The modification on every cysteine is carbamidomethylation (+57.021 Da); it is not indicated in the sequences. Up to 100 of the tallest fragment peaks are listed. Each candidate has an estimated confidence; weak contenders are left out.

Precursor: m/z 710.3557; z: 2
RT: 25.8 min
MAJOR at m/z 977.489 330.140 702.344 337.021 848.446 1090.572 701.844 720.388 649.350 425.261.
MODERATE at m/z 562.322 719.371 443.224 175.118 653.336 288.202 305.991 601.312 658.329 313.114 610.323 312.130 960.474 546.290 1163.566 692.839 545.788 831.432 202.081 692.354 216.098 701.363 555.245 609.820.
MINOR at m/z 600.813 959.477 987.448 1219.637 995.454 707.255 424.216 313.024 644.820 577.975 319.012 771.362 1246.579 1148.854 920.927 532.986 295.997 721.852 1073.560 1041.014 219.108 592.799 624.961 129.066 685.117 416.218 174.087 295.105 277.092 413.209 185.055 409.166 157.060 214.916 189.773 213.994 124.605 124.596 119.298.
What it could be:
1) NSQIEQASHHLR 0.99
PTMs: none | Chemical formula: C58H94N22O20 | Calculated monoisotopic mass: 1418.7015 Da | Error: -3.3 ppm | Explained intensity: 72% | Backbone bonds with an ion: 11 of 11 | Protein match: Cell adhesion molecule CEACAM21 (CEACAM21, Q3KPI0) | Precursor neutral mass: 1418.697 Da | Residues whose order the peaks leave open: none
Fragment annotation: 174.09 a(2) | 175.12 y(1) | 185.06 b(2)-NH3 | 202.08 b(2) | 216.10 internal SQ | 288.20 y(2) | 312.13 b(3)-H2O | 313.11 b(3)-NH3 | 330.14 b(3) | 416.22 y(7)-NH3^2 | 425.26 y(3) | 443.22 b(4) | 545.79 y(9)^2 | 546.29 y(9)^2 13C | 555.25 b(5)-NH3 | 562.32 y(4) | 600.81 y(10)-H2O^2 | 601.31 y(10)-NH3^2 | 609.82 y(10)^2 | 644.82 y(11)-NH3^2 | 649.35 y(5) | 653.34 y(11)^2 | 701.84 p-NH3^2 | 702.34 p-NH3^2 13C | 720.39 y(6) | 771.36 b(7) | 848.45 y(7) | 959.48 y(8)-H2O | 977.49 y(8) | 995.45 b(9) | 1090.57 y(9)

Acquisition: In terms of species, the sample is from Homo sapiens. enzyme=trypsin. For these spectra the fragmentation method was HCD.